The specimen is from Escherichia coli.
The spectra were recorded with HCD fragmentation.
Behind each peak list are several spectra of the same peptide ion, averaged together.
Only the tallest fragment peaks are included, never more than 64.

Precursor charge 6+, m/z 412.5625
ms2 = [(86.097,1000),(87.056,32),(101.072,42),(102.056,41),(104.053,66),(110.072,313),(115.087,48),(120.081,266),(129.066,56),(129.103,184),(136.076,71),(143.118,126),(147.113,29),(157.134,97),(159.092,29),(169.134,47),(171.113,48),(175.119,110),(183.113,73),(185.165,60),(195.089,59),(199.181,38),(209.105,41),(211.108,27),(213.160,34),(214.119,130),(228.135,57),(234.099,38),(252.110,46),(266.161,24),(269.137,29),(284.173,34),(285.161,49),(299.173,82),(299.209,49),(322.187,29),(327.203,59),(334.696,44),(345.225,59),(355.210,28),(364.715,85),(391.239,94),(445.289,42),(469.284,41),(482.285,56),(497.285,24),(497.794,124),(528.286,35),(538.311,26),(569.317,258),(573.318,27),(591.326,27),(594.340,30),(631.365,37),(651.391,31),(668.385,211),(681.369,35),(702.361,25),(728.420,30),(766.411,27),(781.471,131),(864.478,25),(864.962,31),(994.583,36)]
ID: IAALMDKPVKLASHREFTTWR, about even, 60%
Assignments: 86.097 is immonium L/I, 102.056 is immonium E, 104.053 is immonium M, 110.072 is immonium H, 120.081 is immonium F, 157.134 is a2, 159.092 is immonium W, 175.119 is y1, 482.285 is b5-H2O, 702.361 is y11^2, 766.411 is y12^2, 864.478 is y14^2